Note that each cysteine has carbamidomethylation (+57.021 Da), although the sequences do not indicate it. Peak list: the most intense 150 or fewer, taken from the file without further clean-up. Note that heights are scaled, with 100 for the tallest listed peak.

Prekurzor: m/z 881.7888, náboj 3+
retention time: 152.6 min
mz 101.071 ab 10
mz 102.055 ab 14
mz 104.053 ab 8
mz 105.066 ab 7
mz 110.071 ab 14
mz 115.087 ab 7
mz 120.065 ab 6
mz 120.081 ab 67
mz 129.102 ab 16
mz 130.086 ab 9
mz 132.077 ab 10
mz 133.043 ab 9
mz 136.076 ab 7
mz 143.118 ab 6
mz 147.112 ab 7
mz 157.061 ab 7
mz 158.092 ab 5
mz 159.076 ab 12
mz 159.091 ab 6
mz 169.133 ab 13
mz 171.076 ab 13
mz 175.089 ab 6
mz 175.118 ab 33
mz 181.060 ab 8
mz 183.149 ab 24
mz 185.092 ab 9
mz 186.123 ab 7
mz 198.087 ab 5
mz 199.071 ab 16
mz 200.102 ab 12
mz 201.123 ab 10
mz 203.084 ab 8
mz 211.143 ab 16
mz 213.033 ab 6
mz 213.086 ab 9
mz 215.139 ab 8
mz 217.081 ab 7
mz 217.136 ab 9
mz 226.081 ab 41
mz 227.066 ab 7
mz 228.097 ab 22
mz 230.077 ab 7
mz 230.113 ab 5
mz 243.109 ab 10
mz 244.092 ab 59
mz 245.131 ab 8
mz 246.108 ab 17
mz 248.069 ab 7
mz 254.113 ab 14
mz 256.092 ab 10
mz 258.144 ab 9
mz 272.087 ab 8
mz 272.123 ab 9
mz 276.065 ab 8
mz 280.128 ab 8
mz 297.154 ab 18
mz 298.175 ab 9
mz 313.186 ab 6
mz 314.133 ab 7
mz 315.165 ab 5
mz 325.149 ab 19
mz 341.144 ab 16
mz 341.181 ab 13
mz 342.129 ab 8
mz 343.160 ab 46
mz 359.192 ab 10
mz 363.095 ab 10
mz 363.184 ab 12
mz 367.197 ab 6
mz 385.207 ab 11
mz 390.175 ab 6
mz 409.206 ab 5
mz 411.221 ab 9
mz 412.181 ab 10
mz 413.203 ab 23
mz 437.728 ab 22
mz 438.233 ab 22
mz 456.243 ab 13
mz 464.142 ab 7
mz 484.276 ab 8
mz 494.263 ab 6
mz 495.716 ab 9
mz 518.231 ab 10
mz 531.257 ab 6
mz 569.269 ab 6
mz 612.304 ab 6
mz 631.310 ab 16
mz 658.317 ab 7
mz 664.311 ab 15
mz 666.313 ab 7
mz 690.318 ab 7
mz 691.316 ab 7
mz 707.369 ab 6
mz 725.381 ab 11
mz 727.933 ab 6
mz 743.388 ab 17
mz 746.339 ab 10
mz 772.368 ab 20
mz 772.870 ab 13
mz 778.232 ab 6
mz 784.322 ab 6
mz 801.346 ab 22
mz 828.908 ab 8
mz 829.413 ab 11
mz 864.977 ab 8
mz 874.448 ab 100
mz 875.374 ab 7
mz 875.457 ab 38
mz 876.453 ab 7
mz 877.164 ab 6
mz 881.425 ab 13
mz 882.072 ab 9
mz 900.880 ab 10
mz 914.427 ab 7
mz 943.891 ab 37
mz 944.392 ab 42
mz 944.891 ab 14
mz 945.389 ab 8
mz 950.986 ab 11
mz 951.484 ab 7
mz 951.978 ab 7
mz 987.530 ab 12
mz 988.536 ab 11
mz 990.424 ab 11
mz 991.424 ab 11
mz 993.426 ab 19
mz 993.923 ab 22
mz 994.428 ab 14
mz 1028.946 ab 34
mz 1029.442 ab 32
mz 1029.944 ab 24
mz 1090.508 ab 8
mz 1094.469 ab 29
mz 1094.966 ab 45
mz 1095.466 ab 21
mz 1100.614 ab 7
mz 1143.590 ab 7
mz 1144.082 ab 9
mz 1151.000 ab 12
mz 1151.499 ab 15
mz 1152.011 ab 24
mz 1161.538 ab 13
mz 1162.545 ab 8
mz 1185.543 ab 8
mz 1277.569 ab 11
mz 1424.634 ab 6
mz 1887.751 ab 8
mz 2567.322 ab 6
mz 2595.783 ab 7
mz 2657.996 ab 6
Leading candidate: SGTLPSSIPDQAFNQLIPISDVSEK [probable, 90%]
Modifications: none; Calculated monoisotopic mass: 2642.3439 Da; Explained intensity: 30%; Protein: Papilin (Bma-mig-6, A0A4E9FM26); Residues: 1469-1493; Taxon: Brugia malayi; Observed mass: 2642.345 Da
Interpreted peaks:
m/z 101.071: imm. Q
m/z 102.055: imm. E
m/z 120.081: imm. F
m/z 129.102: y1-H2O
m/z 130.086: y1-NH3
m/z 147.112: y1
m/z 228.097: b3-H2O
m/z 246.108: b3
m/z 254.113: int. PSS-H2O
m/z 258.144: y2-H2O
m/z 272.123: int. PSS
m/z 298.175: int. LPS
m/z 341.144: int. PDQ
m/z 341.181: b4-H2O
m/z 359.192: b4
m/z 363.184: y3
m/z 385.207: int. LPSS
m/z 390.175: int. FNQ
m/z 412.181: int. PDQA
m/z 413.203: int. SIPD
m/z 437.728: y8^2
m/z 438.233: y8^2 M+1
m/z 456.243: b5
m/z 494.263: y9^2
m/z 664.311: y6
m/z 725.381: b8-H2O
m/z 743.388: b8
m/z 874.448: y8
m/z 875.457: y8 M+1
m/z 876.453: y8 M+2
m/z 950.986: y17^2
m/z 951.484: y17^2 M+1
m/z 951.978: y17^2 M+2
m/z 987.530: y9
m/z 988.536: y9 M+1
m/z 1100.614: y10
Probable co-eluting peptide: ENVLMAVSCDTFDASKEDINNDR/3 at m/z 881.73, with y1 175.118, b2 244.092, b3 343.160, y4 518.231, y5 631.310, b6 658.317, y6 746.339, y9 1090.508, y10 1161.538

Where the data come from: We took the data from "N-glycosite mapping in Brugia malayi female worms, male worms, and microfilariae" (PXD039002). The sample analysed here came from Brugia malayi. Recorded for this sample: material: whole worms; time: adult male; treatment: PNGase F deglycosylation in 18O water; extract: total tryptic peptides (no enrichment). For digestion, trypsin was used. Acquisition was done on Q Exactive.